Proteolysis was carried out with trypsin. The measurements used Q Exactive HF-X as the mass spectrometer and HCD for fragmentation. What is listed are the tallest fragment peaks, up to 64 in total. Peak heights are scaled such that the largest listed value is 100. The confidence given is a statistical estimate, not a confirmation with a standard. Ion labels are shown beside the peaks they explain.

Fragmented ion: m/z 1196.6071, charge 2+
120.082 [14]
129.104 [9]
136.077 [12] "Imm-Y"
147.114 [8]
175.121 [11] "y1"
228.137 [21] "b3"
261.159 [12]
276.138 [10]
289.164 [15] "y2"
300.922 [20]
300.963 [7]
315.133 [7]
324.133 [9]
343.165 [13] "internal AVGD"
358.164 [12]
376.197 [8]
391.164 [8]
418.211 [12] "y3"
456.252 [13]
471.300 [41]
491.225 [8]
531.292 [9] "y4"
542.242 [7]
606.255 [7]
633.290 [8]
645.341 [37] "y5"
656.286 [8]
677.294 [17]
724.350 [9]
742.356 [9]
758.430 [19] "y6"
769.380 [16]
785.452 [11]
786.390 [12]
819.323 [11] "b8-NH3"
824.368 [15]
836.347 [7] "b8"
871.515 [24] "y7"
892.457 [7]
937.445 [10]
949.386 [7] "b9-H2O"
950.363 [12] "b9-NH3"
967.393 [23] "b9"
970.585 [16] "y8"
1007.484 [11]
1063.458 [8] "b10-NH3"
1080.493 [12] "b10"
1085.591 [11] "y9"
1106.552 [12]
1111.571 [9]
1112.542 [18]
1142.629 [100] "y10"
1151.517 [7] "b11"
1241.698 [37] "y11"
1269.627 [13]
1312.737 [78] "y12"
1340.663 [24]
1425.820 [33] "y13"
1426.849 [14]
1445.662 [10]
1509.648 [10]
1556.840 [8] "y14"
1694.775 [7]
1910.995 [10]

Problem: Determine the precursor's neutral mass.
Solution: 2391.200 Da, which is the difference m/z − 1.00728 multiplied by 2.

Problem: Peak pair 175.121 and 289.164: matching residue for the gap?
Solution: The gap amounts to 114.043; the matching residue is asparagine (N) at residue mass 114.043.

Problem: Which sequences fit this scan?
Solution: AGVYSEDNMIAVGDVLINLENR
Probability correct: 0.99

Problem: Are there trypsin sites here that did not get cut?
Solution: Count: 0.

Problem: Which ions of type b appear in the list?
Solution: b3, b8, b9, b10 and b11.

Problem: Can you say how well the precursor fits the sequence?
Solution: Using the theoretical m/z of 1196.5943, one obtains an error of +10.7 ppm.

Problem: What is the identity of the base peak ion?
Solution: Ion y10 is the peak at m/z 1142.629: the last 10 residues (GDVLINLENR), charge 1+.